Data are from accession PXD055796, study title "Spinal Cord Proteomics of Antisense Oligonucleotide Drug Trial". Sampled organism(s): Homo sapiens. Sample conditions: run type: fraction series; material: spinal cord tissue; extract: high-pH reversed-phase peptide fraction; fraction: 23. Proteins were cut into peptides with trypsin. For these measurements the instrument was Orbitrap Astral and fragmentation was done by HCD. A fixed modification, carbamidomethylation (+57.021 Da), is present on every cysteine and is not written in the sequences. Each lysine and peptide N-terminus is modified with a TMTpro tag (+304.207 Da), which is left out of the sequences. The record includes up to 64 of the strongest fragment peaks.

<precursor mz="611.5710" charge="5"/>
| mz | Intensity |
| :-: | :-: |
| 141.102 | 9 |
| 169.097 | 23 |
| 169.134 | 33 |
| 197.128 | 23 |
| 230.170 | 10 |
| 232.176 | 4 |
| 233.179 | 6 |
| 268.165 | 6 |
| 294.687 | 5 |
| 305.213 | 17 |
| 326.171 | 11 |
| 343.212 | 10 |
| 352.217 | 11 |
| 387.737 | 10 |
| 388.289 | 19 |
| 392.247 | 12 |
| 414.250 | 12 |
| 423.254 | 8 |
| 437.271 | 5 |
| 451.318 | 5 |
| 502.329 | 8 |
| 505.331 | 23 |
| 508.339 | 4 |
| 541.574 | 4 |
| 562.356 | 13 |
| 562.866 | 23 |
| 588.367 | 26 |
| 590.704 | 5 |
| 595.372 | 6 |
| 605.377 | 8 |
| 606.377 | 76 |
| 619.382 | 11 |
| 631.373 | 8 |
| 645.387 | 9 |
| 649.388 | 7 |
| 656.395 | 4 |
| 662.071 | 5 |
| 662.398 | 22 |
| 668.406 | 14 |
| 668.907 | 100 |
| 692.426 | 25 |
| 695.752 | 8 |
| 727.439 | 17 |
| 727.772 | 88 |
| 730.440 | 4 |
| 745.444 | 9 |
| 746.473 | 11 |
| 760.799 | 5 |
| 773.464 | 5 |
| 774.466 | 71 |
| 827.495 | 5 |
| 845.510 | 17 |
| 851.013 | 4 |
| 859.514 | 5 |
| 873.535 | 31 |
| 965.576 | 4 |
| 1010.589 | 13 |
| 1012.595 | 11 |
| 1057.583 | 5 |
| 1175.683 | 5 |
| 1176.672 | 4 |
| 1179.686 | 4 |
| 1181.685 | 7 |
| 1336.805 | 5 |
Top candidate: SLTPAVPVESKPDKPSGK
Probability correct: 0.99
Modifications: only the fixed ones; Elemental formula: C113[13C]28H237N25[15N]8O39; Monoisotopic mass: 3052.8279 Da; Share of listed intensity explained: 70%; Cleavages seen: 13 of 17; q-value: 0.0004; From protein: Calpastatin (CAST, P20810); Position in protein: 133-150; Taxon: Homo sapiens
Marked peaks:
- 451.318: y(1) +K
- 508.339: y(2) +G
- 595.372: y(3) +S
- 692.426: y(4) +P
- 562.866: y(5)++ +K
- 1336.805: y(7) +PD
- 668.907: y(7)++
- 619.382: y(9)+++ +SK
- 662.398: y(10)+++ +E
- 727.772: y(12)+++ +PV
- 760.799: y(13)+++ +V
- 392.247: b(1) +S
- 505.331: b(2) +L
- 606.377: b(3) +T
- 774.466: b(5) +PA
- 873.535: b(6) +V
- 859.514: b(11)++
- 588.367: b(3)-H2O
- 851.013: b(11)-NH3++
- 746.473: a(5)
- 141.102: internal PA-CO
- 169.097: internal PA
- 169.134: internal VP-CO
- 197.128: internal VP
- 268.165: internal PAV
- 326.171: internal PVE
- 645.387: internal KPD
- 305.213: intact tag